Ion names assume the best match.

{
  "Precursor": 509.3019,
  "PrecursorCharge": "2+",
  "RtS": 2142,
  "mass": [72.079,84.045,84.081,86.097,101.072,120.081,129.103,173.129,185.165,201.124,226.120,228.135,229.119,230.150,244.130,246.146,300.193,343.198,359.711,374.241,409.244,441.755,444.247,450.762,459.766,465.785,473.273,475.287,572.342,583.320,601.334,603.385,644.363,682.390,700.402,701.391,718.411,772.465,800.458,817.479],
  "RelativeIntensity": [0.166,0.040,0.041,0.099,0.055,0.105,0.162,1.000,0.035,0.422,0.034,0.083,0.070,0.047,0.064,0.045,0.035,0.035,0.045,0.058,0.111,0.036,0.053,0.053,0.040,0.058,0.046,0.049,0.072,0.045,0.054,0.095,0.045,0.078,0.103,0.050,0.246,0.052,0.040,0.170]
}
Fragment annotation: 72.08 is Imm-V, 84.05 is Imm-Q-NH3, 84.08 is Imm-K-NH3, 86.10 is Imm-L/I, 101.07 is Imm-Q, 173.13 is a2, 201.12 is b2, 228.14 is y2-H2O, 229.12 is y2-NH3, 230.15 is int KT, 244.13 is int DK, 246.15 is y2, 300.19 is b3, 343.20 is int VDK, 359.71 is y6++, 374.24 is y3, 409.24 is y7++, 441.76 is b8-H2O++, 444.25 is int VDKT, 450.76 is b8++, 465.79 is y8++, 473.27 is int DKTK, 475.29 is y4, 603.39 is y5, 644.36 is b6, 700.40 is y6-H2O, 701.39 is y6-NH3, 718.41 is y6, 772.47 is b7, 800.46 is y7-NH3, 817.48 is y7
Proposed sequence: SLVDKTKQV
Reliability: 0.99
Mods: none
Molecular formula: C44H80N12O15
Precursor mass error: +2.6 ppm
Bond coverage: 8 of 8
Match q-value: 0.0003
Source protein: Epsilon-sarcoglycan (SGCE, O43556)
Protein positions: 274-282
Protein's organism: Homo sapiens
Precursor neutral mass: 1016.589 Da

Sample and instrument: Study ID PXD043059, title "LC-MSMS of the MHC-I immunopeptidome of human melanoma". The sample material stems from Homo sapiens. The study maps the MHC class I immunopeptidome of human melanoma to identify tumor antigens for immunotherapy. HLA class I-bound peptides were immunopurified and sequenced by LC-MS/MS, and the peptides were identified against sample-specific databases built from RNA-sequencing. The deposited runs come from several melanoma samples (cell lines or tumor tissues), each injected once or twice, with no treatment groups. Sample details: extract: MHC class I immunoprecipitated peptides. Sample preparation did not include digestion with a protease. The experiment used orbitrap as its mass spectrometer.